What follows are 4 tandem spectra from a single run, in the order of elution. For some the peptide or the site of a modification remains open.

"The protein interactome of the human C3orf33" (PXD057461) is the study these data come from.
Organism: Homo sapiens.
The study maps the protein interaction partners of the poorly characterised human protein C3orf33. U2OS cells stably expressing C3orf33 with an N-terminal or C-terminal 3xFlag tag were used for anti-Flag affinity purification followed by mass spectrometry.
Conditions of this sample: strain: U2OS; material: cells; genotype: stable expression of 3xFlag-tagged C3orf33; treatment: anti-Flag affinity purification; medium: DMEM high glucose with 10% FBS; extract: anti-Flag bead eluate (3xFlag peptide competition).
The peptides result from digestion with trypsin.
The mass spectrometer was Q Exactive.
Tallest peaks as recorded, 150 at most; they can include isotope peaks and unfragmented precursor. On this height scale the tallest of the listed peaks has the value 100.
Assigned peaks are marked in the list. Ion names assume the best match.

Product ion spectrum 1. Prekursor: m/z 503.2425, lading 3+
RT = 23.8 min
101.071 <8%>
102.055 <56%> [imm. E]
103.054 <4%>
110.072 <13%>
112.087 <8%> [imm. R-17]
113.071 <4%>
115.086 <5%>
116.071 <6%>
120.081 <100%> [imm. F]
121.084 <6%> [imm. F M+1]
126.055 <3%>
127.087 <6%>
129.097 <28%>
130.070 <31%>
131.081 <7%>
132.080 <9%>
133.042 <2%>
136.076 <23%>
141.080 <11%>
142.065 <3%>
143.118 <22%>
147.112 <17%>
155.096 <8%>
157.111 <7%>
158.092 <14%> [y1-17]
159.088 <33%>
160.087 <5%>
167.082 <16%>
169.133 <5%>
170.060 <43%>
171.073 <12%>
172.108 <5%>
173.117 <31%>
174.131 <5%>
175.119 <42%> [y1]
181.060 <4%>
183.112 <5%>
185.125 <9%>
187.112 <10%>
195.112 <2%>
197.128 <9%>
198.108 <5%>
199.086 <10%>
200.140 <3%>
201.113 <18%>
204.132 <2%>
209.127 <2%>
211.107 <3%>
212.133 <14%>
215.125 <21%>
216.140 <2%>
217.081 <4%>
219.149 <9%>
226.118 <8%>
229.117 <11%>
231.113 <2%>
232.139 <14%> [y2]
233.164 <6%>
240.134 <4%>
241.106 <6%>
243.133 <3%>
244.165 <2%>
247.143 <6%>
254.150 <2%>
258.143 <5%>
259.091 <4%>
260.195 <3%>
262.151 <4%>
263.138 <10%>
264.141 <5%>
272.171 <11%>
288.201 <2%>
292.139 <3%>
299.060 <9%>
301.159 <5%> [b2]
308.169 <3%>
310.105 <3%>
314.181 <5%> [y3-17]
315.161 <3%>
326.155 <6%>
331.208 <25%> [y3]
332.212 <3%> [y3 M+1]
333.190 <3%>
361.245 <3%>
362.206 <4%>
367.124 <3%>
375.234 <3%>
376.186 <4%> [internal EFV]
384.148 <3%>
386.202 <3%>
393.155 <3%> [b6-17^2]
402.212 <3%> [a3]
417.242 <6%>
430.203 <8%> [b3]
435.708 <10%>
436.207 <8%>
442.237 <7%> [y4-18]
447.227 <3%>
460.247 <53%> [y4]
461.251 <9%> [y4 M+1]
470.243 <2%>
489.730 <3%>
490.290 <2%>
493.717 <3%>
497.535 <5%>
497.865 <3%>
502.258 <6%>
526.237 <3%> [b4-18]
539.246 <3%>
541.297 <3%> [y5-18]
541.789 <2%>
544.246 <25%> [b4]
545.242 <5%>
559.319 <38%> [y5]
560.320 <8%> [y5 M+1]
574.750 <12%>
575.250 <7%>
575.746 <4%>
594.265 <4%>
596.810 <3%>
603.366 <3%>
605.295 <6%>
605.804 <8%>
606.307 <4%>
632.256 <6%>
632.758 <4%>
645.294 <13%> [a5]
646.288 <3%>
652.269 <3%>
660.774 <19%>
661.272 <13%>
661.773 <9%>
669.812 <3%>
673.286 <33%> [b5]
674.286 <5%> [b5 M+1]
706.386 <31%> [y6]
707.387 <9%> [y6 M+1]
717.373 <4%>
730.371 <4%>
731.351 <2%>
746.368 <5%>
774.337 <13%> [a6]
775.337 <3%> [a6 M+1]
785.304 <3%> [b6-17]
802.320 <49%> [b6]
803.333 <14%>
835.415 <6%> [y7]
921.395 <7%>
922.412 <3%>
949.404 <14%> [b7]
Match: [Carbamidomethyl]-RSENEEFVEVGR - favoured, 70%; else none of these - outside chance, 30%
Observed mass: 1506.706 Da

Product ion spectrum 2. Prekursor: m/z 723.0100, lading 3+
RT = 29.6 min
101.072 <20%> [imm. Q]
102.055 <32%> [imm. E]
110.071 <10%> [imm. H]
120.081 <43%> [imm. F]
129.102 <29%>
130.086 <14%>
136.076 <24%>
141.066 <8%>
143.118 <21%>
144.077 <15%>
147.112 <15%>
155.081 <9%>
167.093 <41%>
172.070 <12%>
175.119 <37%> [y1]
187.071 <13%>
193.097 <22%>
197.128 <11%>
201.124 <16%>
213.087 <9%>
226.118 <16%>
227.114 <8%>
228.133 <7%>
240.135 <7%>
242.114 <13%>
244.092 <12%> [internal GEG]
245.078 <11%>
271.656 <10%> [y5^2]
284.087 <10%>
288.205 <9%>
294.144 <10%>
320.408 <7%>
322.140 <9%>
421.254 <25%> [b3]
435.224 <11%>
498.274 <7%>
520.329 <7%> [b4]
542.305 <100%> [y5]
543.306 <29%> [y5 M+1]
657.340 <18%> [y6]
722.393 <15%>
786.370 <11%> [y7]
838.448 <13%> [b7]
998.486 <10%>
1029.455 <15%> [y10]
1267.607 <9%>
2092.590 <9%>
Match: ILH[Carbamidomethyl]VNGFNGEGGEEDPQAAR - outside chance, 25%; else [Carbamidomethyl]-ILHVNGFNGEGGEEDPQAAR - outside chance, 15%; else none of these - uncertain, 60%
Observed mass: 2166.008 Da

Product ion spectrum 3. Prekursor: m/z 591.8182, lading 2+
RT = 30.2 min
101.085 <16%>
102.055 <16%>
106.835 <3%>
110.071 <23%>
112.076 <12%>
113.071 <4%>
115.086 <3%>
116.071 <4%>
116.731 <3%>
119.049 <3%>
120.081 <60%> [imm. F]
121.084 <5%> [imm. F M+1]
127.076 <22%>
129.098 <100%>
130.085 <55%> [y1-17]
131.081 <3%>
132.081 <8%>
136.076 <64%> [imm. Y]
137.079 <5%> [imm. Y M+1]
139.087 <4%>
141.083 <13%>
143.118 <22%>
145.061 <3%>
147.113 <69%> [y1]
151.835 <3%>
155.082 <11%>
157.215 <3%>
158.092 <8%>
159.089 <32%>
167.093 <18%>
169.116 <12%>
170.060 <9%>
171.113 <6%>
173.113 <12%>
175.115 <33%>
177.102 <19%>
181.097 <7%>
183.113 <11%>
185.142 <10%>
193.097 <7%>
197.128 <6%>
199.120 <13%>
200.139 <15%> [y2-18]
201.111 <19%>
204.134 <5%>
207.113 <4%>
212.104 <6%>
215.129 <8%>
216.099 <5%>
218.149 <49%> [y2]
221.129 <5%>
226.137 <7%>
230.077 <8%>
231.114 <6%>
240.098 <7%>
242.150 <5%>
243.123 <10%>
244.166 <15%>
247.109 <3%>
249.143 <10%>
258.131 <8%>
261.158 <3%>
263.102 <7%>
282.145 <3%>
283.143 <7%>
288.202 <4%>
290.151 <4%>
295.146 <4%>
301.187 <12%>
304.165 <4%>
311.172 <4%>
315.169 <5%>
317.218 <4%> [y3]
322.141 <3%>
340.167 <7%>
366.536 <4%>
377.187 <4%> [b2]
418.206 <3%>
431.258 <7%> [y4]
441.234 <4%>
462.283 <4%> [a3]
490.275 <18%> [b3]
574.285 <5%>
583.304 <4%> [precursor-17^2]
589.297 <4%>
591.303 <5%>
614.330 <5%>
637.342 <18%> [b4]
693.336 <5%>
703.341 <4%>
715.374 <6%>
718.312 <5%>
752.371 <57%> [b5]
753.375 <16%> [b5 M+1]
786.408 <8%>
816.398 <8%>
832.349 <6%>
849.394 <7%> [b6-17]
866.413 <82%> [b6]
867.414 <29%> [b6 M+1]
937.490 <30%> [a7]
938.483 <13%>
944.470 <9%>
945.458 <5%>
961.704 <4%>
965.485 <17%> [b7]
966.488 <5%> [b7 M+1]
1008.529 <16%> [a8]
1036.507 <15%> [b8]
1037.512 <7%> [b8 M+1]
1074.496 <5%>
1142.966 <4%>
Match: [Carbamidomethyl]-RYIFDNVAK - uncertain, 55%; else none of these - uncertain, 45%
Observed mass: 1181.622 Da

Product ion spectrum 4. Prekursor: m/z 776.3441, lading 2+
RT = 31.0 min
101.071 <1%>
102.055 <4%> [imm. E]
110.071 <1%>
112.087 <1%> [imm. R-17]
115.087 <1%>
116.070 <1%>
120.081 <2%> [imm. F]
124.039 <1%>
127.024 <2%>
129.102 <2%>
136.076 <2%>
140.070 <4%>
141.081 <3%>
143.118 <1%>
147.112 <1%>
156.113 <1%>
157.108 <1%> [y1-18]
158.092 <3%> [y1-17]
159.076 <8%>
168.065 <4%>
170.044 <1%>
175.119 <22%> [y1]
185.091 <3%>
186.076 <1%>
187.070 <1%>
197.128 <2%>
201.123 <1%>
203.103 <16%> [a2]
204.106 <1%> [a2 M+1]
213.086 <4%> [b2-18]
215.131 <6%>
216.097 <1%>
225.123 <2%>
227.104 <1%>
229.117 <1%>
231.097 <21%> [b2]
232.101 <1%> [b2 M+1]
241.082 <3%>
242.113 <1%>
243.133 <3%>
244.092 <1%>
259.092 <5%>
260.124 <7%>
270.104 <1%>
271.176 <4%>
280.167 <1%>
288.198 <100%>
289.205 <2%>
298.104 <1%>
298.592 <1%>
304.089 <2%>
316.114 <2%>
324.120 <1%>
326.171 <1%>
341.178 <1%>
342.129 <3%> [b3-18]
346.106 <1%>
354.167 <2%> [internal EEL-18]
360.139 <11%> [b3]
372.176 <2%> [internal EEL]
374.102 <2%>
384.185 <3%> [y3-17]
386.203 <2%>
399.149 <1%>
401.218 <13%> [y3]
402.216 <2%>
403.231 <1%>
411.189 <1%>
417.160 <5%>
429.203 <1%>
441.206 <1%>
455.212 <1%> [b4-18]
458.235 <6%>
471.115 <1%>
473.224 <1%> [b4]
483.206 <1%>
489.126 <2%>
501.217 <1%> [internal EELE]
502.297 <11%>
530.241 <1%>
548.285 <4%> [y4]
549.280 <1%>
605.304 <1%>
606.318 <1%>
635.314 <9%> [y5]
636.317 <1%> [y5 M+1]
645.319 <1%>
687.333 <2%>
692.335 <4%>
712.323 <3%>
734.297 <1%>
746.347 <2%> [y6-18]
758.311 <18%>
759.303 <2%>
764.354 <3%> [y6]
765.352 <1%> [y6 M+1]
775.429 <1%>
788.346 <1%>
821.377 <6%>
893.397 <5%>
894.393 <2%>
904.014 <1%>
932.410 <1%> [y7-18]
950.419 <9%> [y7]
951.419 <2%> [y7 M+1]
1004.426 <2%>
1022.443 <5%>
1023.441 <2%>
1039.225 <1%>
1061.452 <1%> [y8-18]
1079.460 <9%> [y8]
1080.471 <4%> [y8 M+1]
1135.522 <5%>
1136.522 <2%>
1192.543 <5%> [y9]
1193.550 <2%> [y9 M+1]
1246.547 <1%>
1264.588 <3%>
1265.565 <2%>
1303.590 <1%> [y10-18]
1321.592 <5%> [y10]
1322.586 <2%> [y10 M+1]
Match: TEELEE[Carbamidomethyl]ESFPER - outside chance, 30%; else TEELE[Carbamidomethyl]EESFPER - outside chance, 30%; else TEELEEE[Carbamidomethyl]SFPER - outside chance, 10%; else TEELEEESFPE[Carbamidomethyl]R - outside chance, 5%; else none of these - outside chance, 25%
Observed mass: 1550.674 Da